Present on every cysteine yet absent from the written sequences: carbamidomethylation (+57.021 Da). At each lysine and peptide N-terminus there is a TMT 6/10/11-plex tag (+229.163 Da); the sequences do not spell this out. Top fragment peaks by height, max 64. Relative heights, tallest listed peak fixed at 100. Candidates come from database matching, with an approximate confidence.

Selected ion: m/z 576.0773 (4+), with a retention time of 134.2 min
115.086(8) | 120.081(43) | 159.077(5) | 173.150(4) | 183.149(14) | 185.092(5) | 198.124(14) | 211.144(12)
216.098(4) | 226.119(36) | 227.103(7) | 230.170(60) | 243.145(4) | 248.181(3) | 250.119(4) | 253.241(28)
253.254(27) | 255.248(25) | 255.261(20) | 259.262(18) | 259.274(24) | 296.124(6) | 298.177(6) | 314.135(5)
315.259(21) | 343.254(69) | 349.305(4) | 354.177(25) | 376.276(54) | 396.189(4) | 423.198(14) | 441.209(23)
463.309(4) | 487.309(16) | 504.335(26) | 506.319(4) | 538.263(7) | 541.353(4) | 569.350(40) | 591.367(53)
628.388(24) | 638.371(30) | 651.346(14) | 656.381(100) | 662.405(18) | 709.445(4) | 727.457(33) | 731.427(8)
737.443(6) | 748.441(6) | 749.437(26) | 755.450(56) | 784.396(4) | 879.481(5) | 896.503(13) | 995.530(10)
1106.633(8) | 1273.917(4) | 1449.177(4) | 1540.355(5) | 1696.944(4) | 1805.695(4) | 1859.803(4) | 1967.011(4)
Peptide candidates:
#1 LPESVPQQSPLFSASQK	confident
Modifications: only the fixed ones | Chemical formula: C98[13C]8H171N23[15N]2O31 | Theoretical neutral mass: 2300.2782 Da | Mass error: +0.8 ppm | Share of listed intensity explained: 78% | Backbone bonds with an ion: 11 of 16 | Taxon: Mytilus galloprovincialis
Matched peaks: 376.276 [y1], 504.335 [y2], 591.367 [y3], 662.405 [y4], 749.437 [y5], 896.503 [y6], 1106.633 [y8], 343.254 [b1], 569.350 [b3], 656.381 [b4], 755.450 [b5], 487.309 [y2-NH3], 731.427 [y5-H2O], 879.481 [y6-NH3], 638.371 [b4-H2O], 737.443 [b5-H2O], 315.259 [a1], 541.353 [a3], 628.388 [a4], 727.457 [a5], 159.077 [SA internal], 183.149 [PL-CO internal], 185.092 [SP internal], 198.124 [PQ-CO internal], 211.144 [PL internal], 216.098 [QS internal], 226.119 [PQ internal], 227.103 [PE internal], 296.124 [PES-H2O internal], 298.177 [SPL internal], 314.135 [PES internal], 354.177 [PQQ internal], 441.209 [PQQS internal], 538.263 [PQQSP internal], 651.346 [PQQSPL internal], 120.081 [immonium F], 230.170 [whole tag]

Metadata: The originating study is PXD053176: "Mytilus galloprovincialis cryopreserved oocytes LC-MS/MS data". Organism(s): Mytilus galloprovincialis. Recorded for this sample: material: oocytes; multiplexed conditions: seawater control, DMSO 1.5 M, ethylene glycol 1.5 M, each cryoprotectant with flash freezing or monitored slow freezing; fraction: 6. The digestion used trypsin. Instrument: LTQ Orbitrap Elite.